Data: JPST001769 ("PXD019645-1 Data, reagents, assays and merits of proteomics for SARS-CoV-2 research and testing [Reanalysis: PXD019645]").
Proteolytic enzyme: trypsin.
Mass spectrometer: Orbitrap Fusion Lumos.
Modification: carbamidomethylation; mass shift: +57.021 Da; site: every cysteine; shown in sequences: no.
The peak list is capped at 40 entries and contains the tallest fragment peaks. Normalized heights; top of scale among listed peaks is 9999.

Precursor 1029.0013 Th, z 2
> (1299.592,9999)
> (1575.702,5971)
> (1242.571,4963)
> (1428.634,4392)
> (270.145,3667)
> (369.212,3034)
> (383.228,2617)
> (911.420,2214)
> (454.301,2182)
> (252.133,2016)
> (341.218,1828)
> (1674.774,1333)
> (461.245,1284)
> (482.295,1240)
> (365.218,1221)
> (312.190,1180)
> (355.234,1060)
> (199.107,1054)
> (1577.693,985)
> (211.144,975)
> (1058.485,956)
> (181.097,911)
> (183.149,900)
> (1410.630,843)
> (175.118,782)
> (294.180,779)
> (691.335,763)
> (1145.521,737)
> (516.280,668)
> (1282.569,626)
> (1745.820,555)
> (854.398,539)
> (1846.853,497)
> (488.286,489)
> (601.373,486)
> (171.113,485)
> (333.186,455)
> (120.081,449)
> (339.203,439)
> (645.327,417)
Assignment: LPTAVFEGPSFGYTEQSAR, probability 0.99
Mods: none | Chemical formula: C93H137N23O30 | Intensity explained: 93% | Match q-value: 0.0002 | Residues whose order the peaks leave open: L1-P2, T14-E15, S17-A18
Explained peaks: 120.081 Imm-F, 171.113 int AV, 175.118 y1, 181.097 int PT-H2O, 183.149 a2, 199.107 int PT, 211.144 b2, 252.133 int PTA-H2O, 270.145 int PTA, 294.180 b3-H2O, 312.190 b3, 333.186 y3, 355.234 a4, 365.218 b4-H2O, 369.212 int PTAV, 383.228 b4, 454.301 a5, 461.245 y4, 482.295 b5, 516.280 int PTAVF, 691.335 y6, 854.398 y7, 911.420 y8, 1058.485 y9, 1145.521 y10, 1242.571 y11, 1282.569 y12-NH3, 1299.592 y12, 1410.630 y13-H2O, 1428.634 y13, 1575.702 y14, 1674.774 y15, 1745.820 y16, 1846.853 y17